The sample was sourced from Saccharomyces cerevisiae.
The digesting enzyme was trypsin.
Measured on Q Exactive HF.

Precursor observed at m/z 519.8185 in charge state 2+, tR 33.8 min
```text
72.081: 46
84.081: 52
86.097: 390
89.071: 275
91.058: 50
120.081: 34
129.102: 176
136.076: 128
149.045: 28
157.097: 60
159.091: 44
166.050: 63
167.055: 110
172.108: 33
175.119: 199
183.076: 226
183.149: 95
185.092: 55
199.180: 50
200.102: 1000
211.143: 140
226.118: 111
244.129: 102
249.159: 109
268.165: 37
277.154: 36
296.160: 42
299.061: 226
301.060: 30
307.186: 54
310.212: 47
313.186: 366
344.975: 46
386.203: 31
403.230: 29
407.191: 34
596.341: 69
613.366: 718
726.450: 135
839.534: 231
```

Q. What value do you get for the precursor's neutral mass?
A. 1037.622 Da [(m/z − 1.00728) × 2].

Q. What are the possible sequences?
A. AQLIPLVER
P(correct): 99%

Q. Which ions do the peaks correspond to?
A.
  175.12 y1
  403.23 y3
  613.37 y5
  307.19 y5++
  726.45 y6
  839.53 y7
  200.10 b2
  313.19 b3
  386.20 y3-NH3
  596.34 y5-NH3
  183.08 b2-NH3
  296.16 b3-NH3
  172.11 a2
  183.15 internal IP-CO
  211.14 internal IP
  310.21 internal PLV
  72.08 immonium V
  86.10 immonium L/I